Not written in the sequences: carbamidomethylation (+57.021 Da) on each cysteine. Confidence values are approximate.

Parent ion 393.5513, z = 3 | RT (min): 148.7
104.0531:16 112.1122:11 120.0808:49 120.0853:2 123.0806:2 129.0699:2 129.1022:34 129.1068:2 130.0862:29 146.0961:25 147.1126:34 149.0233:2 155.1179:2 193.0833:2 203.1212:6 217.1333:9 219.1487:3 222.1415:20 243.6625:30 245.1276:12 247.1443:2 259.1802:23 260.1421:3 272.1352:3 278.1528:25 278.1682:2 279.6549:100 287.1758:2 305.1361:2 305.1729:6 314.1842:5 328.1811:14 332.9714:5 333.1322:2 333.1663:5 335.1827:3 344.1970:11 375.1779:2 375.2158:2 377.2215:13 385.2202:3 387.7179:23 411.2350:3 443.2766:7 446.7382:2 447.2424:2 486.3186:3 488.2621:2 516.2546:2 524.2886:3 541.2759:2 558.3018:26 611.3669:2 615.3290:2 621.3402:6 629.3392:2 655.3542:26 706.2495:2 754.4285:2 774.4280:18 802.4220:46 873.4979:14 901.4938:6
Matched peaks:
- 104.0531: imm(M)
- 120.0808: imm(F)
- 129.1022: y1-H2O
- 130.0862: y1-NH3
- 146.0961: a1
- 147.1126: y1
- 217.1333: internal-PF-CO
- 219.1487: internal-FV-CO
- 222.1415: b3^2+
- 245.1276: internal-PF
- 247.1443: internal-FV
- 259.1802: a2
- 260.1421: y2-H2O
- 272.1352: internal-RD
- 278.1528: y2
- 279.6549: b4^2+
- 287.1758: b2
- 328.1811: b5^2+
- 344.1970: internal-PFV
- 377.2215: y3
- 385.2202: internal-LRD
- 443.2766: b3
- 446.7382: y7^2+
- 447.2424: y7^2+ 13C
- 516.2546: internal-RDPF
- 524.2886: y4
- 541.2759: b4-NH3
- 558.3018: b4
- 621.3402: y5
- 655.3542: b5
- 774.4280: a6
- 802.4220: b6
- 873.4979: a7
- 901.4938: b7
Match: [Delta:H(2)C(2)]-FLRDPFVMK
How sure: 90%
Intensity explained: 81%; Bonds covered: 7 of 8; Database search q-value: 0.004; Residues whose order the peaks leave open: F1-L2

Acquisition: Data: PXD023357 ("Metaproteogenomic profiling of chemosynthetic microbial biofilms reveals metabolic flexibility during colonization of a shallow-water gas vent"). Experimental condition: organism: microbial mat metagenome (Epsilon- and Gammaproteobacteria); material: filamentous microbial biofilm; setting: shallow-water marine gas vent, about 3 m depth; extract: total protein, Laemmli buffer and urea, in-gel trypsin digest; method: label-free nanoLC-MS/MS, C18, Q Exactive HF, data-dependent acquisition. The digesting enzyme was trypsin.